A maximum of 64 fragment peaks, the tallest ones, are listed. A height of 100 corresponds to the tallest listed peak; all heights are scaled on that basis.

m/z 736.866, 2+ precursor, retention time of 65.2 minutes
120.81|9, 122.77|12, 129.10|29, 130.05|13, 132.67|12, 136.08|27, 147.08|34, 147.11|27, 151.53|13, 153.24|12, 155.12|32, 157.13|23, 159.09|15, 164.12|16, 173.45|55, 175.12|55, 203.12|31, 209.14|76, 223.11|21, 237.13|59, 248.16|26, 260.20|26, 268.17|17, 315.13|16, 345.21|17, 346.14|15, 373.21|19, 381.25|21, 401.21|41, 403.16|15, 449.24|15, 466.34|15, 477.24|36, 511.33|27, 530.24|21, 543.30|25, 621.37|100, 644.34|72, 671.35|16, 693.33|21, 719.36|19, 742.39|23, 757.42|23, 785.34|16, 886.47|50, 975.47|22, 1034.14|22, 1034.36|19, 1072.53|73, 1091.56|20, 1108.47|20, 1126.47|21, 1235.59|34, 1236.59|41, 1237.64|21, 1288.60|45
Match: ALSEGEEITAAPER (0.99)
Modifications: none; Elemental formula: C61H101N17O25; Theoretical neutral mass: 1471.7155 Da; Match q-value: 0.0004; Taxon: Homo sapiens; Measured neutral mass: 1471.717 Da
Ions assigned: 157.13: a2; 175.12: y1; 401.21: y3; 543.30: y5; 644.34: y6; 757.42: y7; 886.47: y8; 1072.53: b11; 1288.60: y12

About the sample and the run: Organism(s): Homo sapiens. Recorded for this sample: strain: HEK293T; material: cells; genotype: 3x-FLAG-viperin overexpression; treatment: anti-FLAG pull-down; extract: anti-FLAG immunoprecipitation. enzyme=trypsin. Instrument: Orbitrap Fusion; fragmentation: HCD.